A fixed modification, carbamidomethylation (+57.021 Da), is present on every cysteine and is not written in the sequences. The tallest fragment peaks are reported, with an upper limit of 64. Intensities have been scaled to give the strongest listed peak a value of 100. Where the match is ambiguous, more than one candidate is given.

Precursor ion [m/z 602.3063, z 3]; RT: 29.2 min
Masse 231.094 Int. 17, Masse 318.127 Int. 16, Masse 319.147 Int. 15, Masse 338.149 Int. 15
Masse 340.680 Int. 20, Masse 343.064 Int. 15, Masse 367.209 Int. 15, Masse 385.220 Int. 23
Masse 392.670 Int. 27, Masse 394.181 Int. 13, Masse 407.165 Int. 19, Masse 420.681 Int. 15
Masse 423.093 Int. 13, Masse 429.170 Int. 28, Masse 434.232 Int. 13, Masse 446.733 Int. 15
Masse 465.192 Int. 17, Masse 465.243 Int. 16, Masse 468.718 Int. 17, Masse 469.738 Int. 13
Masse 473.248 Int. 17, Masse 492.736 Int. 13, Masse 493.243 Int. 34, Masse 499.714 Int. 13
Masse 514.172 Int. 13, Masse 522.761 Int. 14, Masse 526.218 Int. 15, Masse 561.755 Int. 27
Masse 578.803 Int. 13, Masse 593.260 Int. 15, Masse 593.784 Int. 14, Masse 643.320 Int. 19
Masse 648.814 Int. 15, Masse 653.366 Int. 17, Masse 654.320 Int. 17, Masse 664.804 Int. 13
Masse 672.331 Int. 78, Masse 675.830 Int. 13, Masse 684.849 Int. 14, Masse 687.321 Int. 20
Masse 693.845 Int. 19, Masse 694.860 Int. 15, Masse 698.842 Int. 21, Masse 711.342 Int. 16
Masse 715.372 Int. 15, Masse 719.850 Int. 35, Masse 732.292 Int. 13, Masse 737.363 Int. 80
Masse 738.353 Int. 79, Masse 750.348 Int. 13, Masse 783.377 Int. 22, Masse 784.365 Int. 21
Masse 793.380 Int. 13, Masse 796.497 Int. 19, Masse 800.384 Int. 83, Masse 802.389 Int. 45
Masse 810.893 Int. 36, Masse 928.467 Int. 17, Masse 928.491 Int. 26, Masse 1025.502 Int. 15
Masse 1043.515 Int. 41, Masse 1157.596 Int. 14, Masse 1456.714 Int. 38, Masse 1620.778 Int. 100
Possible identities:
#1 AIFSTELDKQEASHTK [almost certain]
Mods: none; Molecular formula: C78H125N21O28; Explained intensity: 46%; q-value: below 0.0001; Residues whose order the peaks leave open: A1-I2, E11-S13, H14-K16
Peak assignments:
318.127,int(STE)
367.209,y3-H2O
385.220,y3
578.803,y10++
643.320,y11++
654.320,y6-H2O
672.331,y6
684.849,y12-H2O++
693.845,y12++
737.363,y13++
783.377,y7-NH3
800.384,y7
802.389,y14-NH3++
810.893,y14++
928.491,y8
1025.502,y9-H2O
1043.515,y9
1456.714,y13-NH3
1620.778,y14

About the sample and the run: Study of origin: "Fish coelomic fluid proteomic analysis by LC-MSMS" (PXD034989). Digestion: trypsin. Spectra from timsTOF Pro.